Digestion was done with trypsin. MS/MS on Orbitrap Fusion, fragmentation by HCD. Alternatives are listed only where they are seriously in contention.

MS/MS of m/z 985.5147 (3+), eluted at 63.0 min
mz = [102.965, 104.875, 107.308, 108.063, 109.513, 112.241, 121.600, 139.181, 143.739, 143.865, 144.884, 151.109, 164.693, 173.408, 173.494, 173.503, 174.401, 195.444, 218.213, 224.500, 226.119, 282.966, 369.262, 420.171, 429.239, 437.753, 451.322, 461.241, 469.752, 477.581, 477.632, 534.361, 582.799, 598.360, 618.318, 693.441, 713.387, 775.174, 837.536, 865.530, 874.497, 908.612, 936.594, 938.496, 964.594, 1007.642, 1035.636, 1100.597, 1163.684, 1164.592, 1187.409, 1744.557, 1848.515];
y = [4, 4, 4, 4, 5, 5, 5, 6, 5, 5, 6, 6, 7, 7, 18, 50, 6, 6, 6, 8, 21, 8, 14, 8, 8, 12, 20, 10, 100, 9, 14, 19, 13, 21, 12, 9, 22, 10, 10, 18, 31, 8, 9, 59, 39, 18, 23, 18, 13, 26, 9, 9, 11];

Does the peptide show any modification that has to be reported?
Yes. What should be reported: oxidation on M23 and a TMTpro tag on K24.

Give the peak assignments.
451.322  y1 +K[TMTpro]
598.360  y2 +M[Oxidation]
713.387  y3 +D
938.496  y5 +PQ
469.752  y5^2+
1164.592  y7 +PE
582.799  y7^2+
618.318  y8^2+ +A
369.262  b3 +VLR
693.441  b6 +PQV
865.530  b8 +TA
964.594  b9 +V
1035.636  b10 +A
1163.684  b11 +Q
534.361  y2-CH4SO
874.497  y5-CH4SO
437.753  y5-CH4SO^2+
461.241  y5-NH3^2+
1100.597  y7-CH4SO
837.536  a8
1007.642  a10
226.119  int. PQ

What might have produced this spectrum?
1. VLRPQVTAVAQQNQGEAPEPQDM[Oxidation]K[TMTpro]: 0.99

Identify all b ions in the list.
b3, b6, b8, b9, b10 and b11.